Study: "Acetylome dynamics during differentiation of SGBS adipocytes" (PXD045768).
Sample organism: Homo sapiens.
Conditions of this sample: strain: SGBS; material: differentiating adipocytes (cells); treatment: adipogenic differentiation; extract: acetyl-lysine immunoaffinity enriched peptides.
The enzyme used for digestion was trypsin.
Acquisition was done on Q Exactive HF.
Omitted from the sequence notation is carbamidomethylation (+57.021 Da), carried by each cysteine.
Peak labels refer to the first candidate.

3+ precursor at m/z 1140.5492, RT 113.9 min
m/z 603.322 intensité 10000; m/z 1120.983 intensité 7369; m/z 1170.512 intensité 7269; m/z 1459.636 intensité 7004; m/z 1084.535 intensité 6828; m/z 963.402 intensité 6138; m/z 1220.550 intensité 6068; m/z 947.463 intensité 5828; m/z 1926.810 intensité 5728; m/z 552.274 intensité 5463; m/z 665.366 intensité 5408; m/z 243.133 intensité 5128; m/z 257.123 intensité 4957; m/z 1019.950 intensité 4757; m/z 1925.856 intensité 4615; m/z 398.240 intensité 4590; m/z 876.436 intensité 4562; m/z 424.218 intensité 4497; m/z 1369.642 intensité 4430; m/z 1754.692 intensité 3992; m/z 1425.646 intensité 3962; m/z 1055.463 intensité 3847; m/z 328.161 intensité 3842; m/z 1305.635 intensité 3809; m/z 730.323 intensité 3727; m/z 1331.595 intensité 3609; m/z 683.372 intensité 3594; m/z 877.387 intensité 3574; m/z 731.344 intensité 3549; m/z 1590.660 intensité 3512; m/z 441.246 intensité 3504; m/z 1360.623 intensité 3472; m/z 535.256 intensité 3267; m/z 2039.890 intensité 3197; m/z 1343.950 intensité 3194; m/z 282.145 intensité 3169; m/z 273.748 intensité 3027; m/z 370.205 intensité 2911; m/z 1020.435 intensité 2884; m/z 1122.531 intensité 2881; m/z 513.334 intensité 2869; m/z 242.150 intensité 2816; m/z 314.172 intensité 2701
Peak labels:
603.322 y6
876.436 y8 +CI
947.463 y9 +A
1084.535 y10 +H
1331.595 y12 +SC
1459.636 y14 +GA
730.323 y14^2+
877.387 y16^2+ +YM
963.402 y18^2+ +GD
1019.950 y19^2+ +L
1055.463 y20^2+ +A
1120.983 y21^2+ +M
1170.512 y22^2+ +V
243.133 b2 +EL
314.172 b3 +A
683.372 b6 +QQI
1360.623 y25-NH3^2+
424.218 b4-H2O
552.274 b5-H2O
665.366 b6-H2O
242.150 int(QI)
257.123 int(QQ)
328.161 int(AQQ)
370.205 int(QQI)
398.240 int(QK(+42.01)V)
441.246 int(LAQQ)
Interpretation: ELAQQIQK(+42.01)VVMALGDYMGASCHACIGGTNVR (99%)
Modifications: acetylation on K8
Calculated mass: 3418.6254 Da
Matched intensity: 67%
Bonds covered: 15 of 30
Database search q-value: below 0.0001
Source protein: Eukaryotic initiation factor 4A-I (EIF4A1, P60842)
Residues: 111-141
Precursor neutral mass: 3418.626 Da
Order not fixed by the main ion series: E1-L2, Q4-I6, Q7-V9, G14-D15, Y16-M17, G18-A19, S20-C21, C24-I25, G26-R31